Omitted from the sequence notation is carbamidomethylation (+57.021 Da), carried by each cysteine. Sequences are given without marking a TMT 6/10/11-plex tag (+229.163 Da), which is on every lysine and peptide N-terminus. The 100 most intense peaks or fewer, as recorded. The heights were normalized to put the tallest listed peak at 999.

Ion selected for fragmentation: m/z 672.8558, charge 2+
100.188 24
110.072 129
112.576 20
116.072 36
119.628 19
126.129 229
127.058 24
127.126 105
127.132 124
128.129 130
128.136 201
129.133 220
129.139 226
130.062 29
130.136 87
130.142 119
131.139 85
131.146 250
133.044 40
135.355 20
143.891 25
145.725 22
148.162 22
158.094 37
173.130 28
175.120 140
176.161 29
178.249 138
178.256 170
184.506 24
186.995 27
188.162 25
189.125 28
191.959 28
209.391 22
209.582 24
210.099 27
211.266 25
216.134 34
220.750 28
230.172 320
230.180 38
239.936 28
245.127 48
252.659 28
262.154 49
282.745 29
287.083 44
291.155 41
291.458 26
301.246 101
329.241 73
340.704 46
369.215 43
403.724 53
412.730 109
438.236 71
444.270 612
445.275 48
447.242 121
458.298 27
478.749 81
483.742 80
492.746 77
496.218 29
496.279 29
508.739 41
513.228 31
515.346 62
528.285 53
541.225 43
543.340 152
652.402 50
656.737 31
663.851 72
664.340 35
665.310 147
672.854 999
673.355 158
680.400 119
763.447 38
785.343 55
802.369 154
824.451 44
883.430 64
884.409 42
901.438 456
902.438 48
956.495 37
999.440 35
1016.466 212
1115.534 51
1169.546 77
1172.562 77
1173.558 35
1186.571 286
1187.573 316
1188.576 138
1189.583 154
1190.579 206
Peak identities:
y1 175.120
y2 262.154
y6 665.310
y7 802.369
y8 901.438
y9 1016.466
y9++ 508.739
b1 329.241
b2 444.270
b3 543.340
b4 680.400
b5++ 369.215
b6 824.451
b6++ 412.730
b7++ 492.746
y1-NH3 158.094
y2-NH3 245.127
y7-NH3 785.343
y8-H2O 883.430
y8-NH3 884.409
y9-NH3 999.440
b6-H2O++ 403.724
b7-H2O++ 483.742
a1 301.246
a3 515.346
a4 652.402
precursor-H2O++ 663.851
precursor-NH3++ 664.340
precursor++ 672.854
imm(H) 110.072
imm(C(cam)) 133.044
intact tag 230.172
reporter 126.129
reporter 127.126
reporter 127.132
reporter 128.129
reporter 128.136
reporter 129.133
reporter 129.139
reporter 130.136
reporter 130.142
reporter 131.139
reporter 131.146
b2 13C 445.275
precursor++ 13C 673.355
y8 13C 902.438
Assignment: VDVHGSCVSR (0.99)
Modifications: only the fixed ones
Cleavages seen: 9 of 9
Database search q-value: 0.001
Taxon: Desulfitobacterium hafniense
Neutral mass: 1343.697 Da
Residues whose order the peaks leave open: none

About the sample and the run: Sample source (organism): Desulfitobacterium hafniense DCB-2. The peptides result from digestion with trypsin. Acquisition details: instrument Orbitrap Fusion Lumos, fragmentation HCD.